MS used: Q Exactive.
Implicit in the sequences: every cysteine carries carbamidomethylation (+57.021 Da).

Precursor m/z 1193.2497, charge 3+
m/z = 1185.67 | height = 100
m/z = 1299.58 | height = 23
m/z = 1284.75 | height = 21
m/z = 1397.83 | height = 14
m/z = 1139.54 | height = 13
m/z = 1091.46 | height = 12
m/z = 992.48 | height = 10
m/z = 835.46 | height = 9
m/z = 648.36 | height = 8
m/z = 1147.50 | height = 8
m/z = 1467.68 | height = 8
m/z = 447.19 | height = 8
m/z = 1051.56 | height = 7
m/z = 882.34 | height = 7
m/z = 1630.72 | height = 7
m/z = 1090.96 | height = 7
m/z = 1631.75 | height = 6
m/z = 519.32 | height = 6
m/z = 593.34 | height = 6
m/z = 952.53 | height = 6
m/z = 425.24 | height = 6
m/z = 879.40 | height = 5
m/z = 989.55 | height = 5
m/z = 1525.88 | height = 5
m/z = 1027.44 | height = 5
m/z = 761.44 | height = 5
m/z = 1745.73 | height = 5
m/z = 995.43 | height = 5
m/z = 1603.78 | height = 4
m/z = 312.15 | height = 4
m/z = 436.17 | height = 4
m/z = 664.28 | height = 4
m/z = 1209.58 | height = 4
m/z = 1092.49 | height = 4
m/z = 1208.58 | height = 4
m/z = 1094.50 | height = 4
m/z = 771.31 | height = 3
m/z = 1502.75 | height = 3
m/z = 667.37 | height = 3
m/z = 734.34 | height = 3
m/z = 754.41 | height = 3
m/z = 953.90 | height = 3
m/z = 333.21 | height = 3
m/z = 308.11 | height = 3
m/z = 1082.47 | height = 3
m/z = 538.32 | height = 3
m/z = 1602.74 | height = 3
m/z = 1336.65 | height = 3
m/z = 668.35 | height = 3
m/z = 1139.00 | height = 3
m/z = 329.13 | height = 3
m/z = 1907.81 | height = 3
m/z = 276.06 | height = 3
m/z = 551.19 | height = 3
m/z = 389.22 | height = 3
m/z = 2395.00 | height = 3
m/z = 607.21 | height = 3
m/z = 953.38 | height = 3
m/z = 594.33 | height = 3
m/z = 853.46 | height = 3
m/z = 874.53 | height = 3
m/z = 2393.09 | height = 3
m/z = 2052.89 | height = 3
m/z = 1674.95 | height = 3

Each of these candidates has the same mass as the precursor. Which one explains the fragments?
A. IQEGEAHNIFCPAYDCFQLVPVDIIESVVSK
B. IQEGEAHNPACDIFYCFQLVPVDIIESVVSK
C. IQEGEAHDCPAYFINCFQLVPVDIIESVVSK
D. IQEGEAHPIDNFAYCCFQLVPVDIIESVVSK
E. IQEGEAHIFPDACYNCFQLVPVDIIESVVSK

Answer: A (IQEGEAHNIFCPAYDCFQLVPVDIIESVVSK). Matches (b and y ions) = 24 for A, 18 for B, 18 for C, 17 for D and 18 for E.

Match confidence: 99%
Labelled peaks:
333.21,y(3) +VSK
519.32,y(5) +SV
648.36,y(6) +E
761.44,y(7) +I
874.53,y(8) +I
989.55,y(9) +D
1185.67,y(11) +PV
593.34,y(11)^2
1284.75,y(12) +V
1397.83,y(13) +L
1525.88,y(14) +Q
879.40,b(8)
992.48,b(9) +I
1139.54,b(10) +F
1299.58,b(11) +C
1467.68,b(13) +PA
734.34,b(13)^2
1630.72,b(14) +Y
1745.73,b(15) +D
953.38,b(16)^2 +C
2052.89,b(17) +F
1090.96,b(18)^2 +Q
1147.50,b(19)^2 +L
2393.09,b(20) +V
1502.75,y(26)-NH3^2
1082.47,b(18)-NH3^2
1139.00,b(19)-NH3^2
1602.74,a(14)
276.06,int DC
308.11,int FC
312.15,int PVD
329.13,int CPA
389.22,int FQL
425.24,int PVDI
436.17,int CFQ
447.19,int PAYD
538.32,int PVDII
551.19,int DCFQ
607.21,int PAYDC
667.37,int PVDIIE
1091.46,b(18)^2 13C
1631.75,b(14) 13C